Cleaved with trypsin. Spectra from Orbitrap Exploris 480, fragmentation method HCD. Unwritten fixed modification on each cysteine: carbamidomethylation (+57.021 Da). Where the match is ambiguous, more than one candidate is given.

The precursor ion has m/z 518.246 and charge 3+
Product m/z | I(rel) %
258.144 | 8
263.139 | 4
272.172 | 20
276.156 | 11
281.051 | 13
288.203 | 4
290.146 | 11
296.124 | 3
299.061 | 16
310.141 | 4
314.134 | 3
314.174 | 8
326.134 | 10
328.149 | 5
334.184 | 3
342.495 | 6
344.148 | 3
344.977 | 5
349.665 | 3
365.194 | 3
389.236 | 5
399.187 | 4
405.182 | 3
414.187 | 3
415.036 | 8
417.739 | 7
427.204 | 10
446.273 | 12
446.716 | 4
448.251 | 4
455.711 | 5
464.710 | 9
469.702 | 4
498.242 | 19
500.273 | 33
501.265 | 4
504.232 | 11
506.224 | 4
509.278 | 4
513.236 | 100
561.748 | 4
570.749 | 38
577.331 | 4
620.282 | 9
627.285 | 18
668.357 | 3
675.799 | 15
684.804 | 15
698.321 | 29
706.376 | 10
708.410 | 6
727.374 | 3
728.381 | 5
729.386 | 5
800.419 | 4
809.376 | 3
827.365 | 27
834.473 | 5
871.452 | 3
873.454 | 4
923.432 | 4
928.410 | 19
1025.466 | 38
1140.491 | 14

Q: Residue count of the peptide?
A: 14 residues.

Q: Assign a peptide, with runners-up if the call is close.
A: AIEVDPTEAEAHRD
Match confidence: confident

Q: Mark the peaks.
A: y2 at 290.146 | y3 at 427.204 | y4 at 498.242 | y5 at 627.285 | y6 at 698.321 | y6^2 at 349.665 | y7 at 827.365 | y7^2 at 414.187 | y8 at 928.410 | y8^2 at 464.710 | y9 at 1025.466 | y9^2 at 513.236 | y10 at 1140.491 | y10^2 at 570.749 | y11^2 at 620.282 | y12^2 at 684.804 | b3 at 314.174 | y7-H2O^2 at 405.182 | y9-H2O^2 at 504.232 | y10-H2O^2 at 561.748 | y12-H2O^2 at 675.799 | internal DPT-H2O at 296.124 | internal PTE-H2O at 310.141 | internal DPT at 314.134 | internal EVD-H2O at 326.134 | internal PTE at 328.149 | internal EVD at 344.148 | internal PTEA at 399.187

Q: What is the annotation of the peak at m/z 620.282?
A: The identity of the m/z 620.282 peak is y11^2: the last 11 residues (VDPTEAEAHRD), charge 2+.

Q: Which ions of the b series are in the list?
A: b3.